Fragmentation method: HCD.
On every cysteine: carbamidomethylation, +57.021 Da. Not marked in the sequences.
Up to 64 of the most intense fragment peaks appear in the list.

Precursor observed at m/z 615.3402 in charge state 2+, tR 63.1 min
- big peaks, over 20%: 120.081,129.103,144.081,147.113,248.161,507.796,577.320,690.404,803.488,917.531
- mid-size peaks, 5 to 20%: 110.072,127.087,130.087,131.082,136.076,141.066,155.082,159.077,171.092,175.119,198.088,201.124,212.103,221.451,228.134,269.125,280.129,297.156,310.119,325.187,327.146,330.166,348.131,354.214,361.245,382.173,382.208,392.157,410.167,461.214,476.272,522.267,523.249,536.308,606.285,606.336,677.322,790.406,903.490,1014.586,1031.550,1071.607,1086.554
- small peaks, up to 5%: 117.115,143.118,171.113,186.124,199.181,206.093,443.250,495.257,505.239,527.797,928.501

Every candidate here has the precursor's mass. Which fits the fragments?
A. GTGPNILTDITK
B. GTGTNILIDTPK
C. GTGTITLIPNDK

It's A: GTGPNILTDITK. The number of matched b and y ions is 13 for A, 6 for B and 6 for C.

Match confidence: confident, 99%
Ion assignments: 690.404 y6, 577.320 y5, 803.488 y7, 248.161 y2, 507.796 y9(2+), 129.103 y1-H2O, 917.531 y8, 147.113 y1, 212.103 int PN, 410.167 b5-NH3, 476.272 y4, 269.125 int GPN, 198.088 b3-H2O, 130.087 y1-NH3, 127.087 int GP-CO, 361.245 y3, 1014.586 y9, 1071.607 y10, 141.066 b2-H2O, 155.082 int GP, 382.208 int GPNI, 330.166 int LTD, 228.134 int NI, 131.082 a2, 522.267 b6-H2O, 325.187 int PNI, 159.077 b2, 606.336 parent-H2O(2+), 536.308 y10(2+), 523.249 b6-NH3, 443.250 int ILTD, 527.797 y10-NH3(2+)